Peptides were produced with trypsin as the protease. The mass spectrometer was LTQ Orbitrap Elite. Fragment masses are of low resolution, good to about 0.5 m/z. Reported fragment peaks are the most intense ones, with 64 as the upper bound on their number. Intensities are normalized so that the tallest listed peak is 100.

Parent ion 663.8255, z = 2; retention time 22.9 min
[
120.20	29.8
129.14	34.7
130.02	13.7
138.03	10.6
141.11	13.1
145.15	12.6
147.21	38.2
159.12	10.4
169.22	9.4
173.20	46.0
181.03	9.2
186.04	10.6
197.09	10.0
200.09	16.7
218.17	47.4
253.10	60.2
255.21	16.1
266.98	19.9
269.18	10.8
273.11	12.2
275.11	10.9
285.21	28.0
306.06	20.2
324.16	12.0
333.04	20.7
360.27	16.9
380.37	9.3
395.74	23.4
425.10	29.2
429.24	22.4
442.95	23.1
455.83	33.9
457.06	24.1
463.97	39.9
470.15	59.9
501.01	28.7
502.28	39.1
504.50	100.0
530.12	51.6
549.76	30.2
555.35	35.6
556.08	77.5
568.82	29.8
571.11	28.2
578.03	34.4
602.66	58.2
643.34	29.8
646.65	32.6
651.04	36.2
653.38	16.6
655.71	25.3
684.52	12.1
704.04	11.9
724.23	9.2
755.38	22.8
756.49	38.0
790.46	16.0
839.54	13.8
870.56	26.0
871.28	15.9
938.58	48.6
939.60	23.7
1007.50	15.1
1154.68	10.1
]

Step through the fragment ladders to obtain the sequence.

The precursor ion at m/z 663.8255 carries charge 2+, so its neutral mass is 1325.636 Da.

y series, read from the C-terminus, beginning at water plus a proton (19.018):
y1 147.21: +128.19 = K/Q
y2 218.17: +70.96 = A
y4 470.15: +251.98 = tentatively D + H, order unknown
y6 684.52: +214.37 = tentatively D + V, or L/I + T, order unknown
y7 755.38: +70.86 = A
y8 870.56: +115.18 = D
y9 1007.50: +136.94 = H
y10 1154.68: +147.18 = F
Gap from the last y ion to MH+: 171.96 = tentatively A + T, or D + G, order unknown

The b ions, taken from the N-terminus, build up from a proton (1.007):
b2 173.20: +172.19 = tentatively A + T, or D + G, order unknown
b ion 643.34: +470.14 = a gap that this step does not resolve
b ion 756.49: +113.15 = L/I

The complement of y 470.15 lies 101.01 from b 756.49: T

The steps fix [172.19]FHDALT[251.98]A(K/Q), where a mass stands for residues that they leave open. Any L could be I.

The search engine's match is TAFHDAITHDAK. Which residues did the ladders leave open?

- TA: calculated 172.085, observed 172.19
- HD: calculated 252.086, observed 251.98
The peptide's calculated mass is 1325.636 Da.

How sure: very high
Peak assignments:
m/z 120.20: F immonium
m/z 129.14: y1-H2O
m/z 145.15: a2
m/z 147.21: y1
m/z 173.20: b2
m/z 218.17: y2
m/z 429.24: a4 or b8++
m/z 470.15: y4
m/z 504.50: y9++
m/z 555.35: b10++
m/z 578.03: y10++
m/z 643.34: b6
m/z 684.52: y6
m/z 755.38: y7
m/z 756.49: b7
m/z 839.54: b8-H2O
m/z 870.56: y8
m/z 1007.50: y9
m/z 1154.68: y10